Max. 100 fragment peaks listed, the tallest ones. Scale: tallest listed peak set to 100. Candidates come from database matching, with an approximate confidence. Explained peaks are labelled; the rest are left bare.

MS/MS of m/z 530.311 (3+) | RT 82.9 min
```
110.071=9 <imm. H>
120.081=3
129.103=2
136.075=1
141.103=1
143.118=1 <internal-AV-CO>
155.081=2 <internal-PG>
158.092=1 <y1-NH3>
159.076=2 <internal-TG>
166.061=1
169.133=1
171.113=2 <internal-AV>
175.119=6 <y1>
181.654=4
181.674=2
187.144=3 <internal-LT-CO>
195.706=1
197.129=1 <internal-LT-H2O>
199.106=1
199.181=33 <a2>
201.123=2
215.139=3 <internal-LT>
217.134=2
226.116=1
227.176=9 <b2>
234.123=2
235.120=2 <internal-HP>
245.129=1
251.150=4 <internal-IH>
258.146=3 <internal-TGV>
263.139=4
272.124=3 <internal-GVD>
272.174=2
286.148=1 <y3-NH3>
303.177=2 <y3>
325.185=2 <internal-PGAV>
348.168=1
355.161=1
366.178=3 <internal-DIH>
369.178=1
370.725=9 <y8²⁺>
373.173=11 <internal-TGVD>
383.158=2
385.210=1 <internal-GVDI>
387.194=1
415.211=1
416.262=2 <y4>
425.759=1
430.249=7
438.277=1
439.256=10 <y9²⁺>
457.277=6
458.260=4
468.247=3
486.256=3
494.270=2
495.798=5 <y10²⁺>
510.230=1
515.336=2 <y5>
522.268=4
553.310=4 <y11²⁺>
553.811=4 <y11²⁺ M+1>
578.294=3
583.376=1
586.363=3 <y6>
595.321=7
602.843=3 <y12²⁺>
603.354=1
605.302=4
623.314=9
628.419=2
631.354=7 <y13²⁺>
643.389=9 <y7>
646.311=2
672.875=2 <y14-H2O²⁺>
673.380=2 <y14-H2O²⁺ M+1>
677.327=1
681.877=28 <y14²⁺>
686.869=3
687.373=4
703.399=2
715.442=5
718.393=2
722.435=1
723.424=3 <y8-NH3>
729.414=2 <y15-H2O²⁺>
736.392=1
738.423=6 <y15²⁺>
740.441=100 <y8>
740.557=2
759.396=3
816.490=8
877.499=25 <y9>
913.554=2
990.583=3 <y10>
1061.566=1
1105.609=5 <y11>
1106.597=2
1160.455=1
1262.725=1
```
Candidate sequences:
1) ILTGVDIHPGAVIGAR (high)
Monoisotopic mass: 1587.9097 Da; Bonds covered: 14 of 15; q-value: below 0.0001; Protein's organism: Mycobacterium tuberculosis; Precursor neutral mass: 1587.911 Da; Order not shown by the fragments: G14-A15

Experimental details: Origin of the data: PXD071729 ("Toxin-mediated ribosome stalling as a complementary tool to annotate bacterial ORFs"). Sample organism: Mycobacterium tuberculosis H37Rv. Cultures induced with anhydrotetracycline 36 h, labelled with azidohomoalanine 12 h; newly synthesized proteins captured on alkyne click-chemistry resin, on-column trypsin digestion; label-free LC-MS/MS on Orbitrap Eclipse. Cleavage enzyme: trypsin. Instrument of acquisition: Orbitrap Eclipse.